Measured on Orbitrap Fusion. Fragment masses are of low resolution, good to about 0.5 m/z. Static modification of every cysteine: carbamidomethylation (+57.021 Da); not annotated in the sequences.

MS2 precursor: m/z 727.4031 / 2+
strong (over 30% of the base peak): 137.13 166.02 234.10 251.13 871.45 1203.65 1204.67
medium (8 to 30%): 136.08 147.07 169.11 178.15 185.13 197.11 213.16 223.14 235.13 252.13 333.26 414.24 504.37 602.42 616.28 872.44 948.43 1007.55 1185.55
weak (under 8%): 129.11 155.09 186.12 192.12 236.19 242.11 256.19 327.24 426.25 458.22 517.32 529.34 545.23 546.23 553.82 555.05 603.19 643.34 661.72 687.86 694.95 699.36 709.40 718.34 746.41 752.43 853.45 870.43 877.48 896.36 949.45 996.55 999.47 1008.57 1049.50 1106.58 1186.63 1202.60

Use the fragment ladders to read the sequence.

In neutral form, the 2+ precursor at m/z 727.4031 has a mass of 1452.792 Da.

y ions: C-terminus first, starting mass water plus a proton (19.018):
y? 155.09: +136.07 = an unassigned stretch
y? 256.19: +101.10 = T
y? 327.24: +71.05 = A
y? 458.22: +130.98 = M
y? 529.34: +71.12 = A
y? 643.34: +114.00 = N
y? 871.45: +228.11 = a gap (could be D + L/I, or E + V, or M + P, or N + N, in either order)
y? 1007.55: +136.10 = an unassigned stretch
y? 1106.58: +99.03 = V
y? 1203.65: +97.07 = P
Whole peptide (MH+) minus the last y ion: 250.15 = a gap (could be H + L/I, or S + Y, in either order)

b fragments, read from the N-terminus, starting with one proton (1.007):
b2 251.13: +250.12 = a gap (could be H + L/I, or S + Y, in either order)
b? 996.55: +745.42 = an unassigned stretch

Sequence with mass gaps: <gap 250.12>PV<gap 136.10><gap 228.11>NAMAT<gap 136.07>.

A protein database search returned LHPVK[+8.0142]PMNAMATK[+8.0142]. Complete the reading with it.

250.12 Da is LH, whose residues add up to 250.143.
136.10 Da is K[+8.0142], whose residues add up to 136.109.
228.11 Da is PM, whose residues add up to 228.093.
136.07 Da is K[+8.0142], whose residues add up to 136.109.
Peptide mass: 1452.792 Da (calculated).

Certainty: confident, 99%
Labelled peaks:
137.13  y1-H2O
155.09  y1
223.14  a2
251.13  b2
256.19  y2
327.24  y3
458.22  y4
504.37  y9^2
529.34  y5
553.82  y10^2
602.42  y11^2
643.34  y6
853.45  y8-H2O
871.45  y8
872.44  y8+i
996.55  b9
1007.55  y9
1008.57  y9+i
1106.58  y10
1185.55  y11-H2O
1203.65  y11
1204.67  y11+i